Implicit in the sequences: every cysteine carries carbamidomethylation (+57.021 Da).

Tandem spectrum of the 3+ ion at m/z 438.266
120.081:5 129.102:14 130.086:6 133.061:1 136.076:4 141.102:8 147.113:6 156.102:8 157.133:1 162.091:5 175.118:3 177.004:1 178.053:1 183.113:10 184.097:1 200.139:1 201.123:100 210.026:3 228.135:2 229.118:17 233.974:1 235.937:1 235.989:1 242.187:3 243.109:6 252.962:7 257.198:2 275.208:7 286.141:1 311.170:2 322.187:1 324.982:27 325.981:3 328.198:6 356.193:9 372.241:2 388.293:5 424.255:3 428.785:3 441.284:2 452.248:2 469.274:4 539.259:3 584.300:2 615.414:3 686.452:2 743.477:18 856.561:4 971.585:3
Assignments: 147.113 -> y1 +K, 275.208 -> y2 +K, 388.293 -> y3 +L, 615.414 -> y5 +NI, 686.452 -> y6 +A, 743.477 -> y7 +G, 372.241 -> y7(2+), 856.561 -> y8 +I, 428.785 -> y8(2+), 971.585 -> y9 +D, 229.118 -> b2 +DI, 129.102 -> y1-H2O, 130.086 -> y1-NH3, 257.198 -> y2-H2O, 201.123 -> a2, 200.139 -> int NI-CO, 228.135 -> int NI, 242.187 -> int LK, 243.109 -> int GAN, 286.141 -> int DIG, 356.193 -> int IGAN
Best candidate: DILDIGANILKK
Assignment confidence: very high
Modifications: none
From protein: Uncharacterized protein C6orf163 (C6orf163, Q5TEZ5)
Position in protein: 47-58

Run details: The sample derives from Homo sapiens. Conditions of this sample: material: ejaculated spermatozoa. The protease here was trypsin. Ions fragmented via HCD.